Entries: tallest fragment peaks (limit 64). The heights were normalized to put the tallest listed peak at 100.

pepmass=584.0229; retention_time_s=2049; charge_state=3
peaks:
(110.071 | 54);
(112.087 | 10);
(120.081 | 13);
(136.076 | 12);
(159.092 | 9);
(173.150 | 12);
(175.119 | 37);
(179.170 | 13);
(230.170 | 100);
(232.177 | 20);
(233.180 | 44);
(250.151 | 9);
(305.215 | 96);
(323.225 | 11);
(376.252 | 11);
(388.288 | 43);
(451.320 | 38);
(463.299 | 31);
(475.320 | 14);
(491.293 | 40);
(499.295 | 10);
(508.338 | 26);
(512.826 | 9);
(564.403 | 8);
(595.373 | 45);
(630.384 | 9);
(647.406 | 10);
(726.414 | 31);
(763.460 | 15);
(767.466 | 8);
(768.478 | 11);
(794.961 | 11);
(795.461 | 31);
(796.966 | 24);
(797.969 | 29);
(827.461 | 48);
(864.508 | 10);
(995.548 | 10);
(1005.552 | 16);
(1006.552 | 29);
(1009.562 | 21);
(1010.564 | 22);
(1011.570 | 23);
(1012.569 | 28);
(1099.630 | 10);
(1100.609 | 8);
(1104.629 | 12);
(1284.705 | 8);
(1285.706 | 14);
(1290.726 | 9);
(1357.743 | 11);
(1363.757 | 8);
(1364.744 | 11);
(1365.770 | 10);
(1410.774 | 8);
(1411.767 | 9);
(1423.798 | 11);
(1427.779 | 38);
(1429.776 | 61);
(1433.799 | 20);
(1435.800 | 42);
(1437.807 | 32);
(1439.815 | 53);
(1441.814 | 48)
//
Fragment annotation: 451.320 = y1 +K[TMTpro], 508.338 = y2 +G, 595.373 = y3 +S, 726.414 = y4 +M, 827.461 = y5 +T, 630.384 = y6(2+) +K[TMTpro], 491.293 = b1 +[TMTpro]-W, 512.826 = b3(2+) +K[TMTpro]T, 463.299 = a1, 159.092 = immonium W, 305.215 = tag ion
Match: [TMTpro]-WK[TMTpro]TMSGK[TMTpro]
How sure: 0.99
PTMs: a TMTpro tag on the N-terminus, a TMTpro tag on K2 and a TMTpro tag on K7
Chemical formula: C61[13C]21H135N13[15N]6O19S
Share of listed intensity explained: 25%
Bond coverage: 6 of 6
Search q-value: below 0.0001
Protein match: High mobility group protein B3 (HMGB3, O15347)
Position in protein: 49-55
Taxon: Homo sapiens
Observed mass: 1749.047 Da

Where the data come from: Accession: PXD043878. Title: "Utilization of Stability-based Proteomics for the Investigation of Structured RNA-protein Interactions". Species: Homo sapiens. Sample details: strain: LNCaP; material: nuclear lysate. Digestion protease: trypsin. Instrument: Orbitrap Exploris 480, HCD.